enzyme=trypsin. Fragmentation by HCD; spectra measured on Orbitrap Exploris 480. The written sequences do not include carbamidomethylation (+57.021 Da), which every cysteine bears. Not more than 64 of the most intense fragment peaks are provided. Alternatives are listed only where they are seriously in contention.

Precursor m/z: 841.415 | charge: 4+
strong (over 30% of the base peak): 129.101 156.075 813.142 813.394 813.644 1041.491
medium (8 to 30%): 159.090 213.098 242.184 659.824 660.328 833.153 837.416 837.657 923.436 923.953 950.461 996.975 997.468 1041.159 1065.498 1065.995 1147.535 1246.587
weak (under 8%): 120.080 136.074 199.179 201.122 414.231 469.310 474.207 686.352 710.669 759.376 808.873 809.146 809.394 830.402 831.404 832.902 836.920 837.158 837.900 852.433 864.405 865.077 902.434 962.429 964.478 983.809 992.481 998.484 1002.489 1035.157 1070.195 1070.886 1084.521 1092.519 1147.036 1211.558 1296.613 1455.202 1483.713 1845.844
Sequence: IKGDTGSLVAQYHFGQAGVDSLRPYVEGGFGH
Confidence in the match: 90%
Competing matches: none
Modified residues: none; Matched intensity: 64%; Bond coverage: 14 of 31; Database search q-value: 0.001; Observed mass: 3361.631 Da; Cleavage: one end was not made by the enzyme
Peak assignments: F immonium 120.080; Y immonium 136.074; y1 156.075; y2 213.098; b2 242.184; b4 414.231; y5 474.207; y12++ 659.824; y12++ iso1 660.328; y20+++ 710.669; b14++ 759.376; y31++++ 813.142; y31++++ iso1 813.394; y31++++ iso2 813.644; y23+++ 831.404; precursor-H2O++++ 836.920; precursor-NH3++++ 837.158; precursor-NH3++++ iso1 837.416; y24+++ 864.405; y18++ 923.436; y9 962.429; y28+++ 983.809; y19++ 996.975; y19++ iso1 997.468; y30+++ 1041.159; y30+++ iso1 1041.491; y20++ 1065.498; y20++ iso1 1065.995; y21++ 1147.036; y21++ iso1 1147.535; y23++ 1246.587; y18 1845.844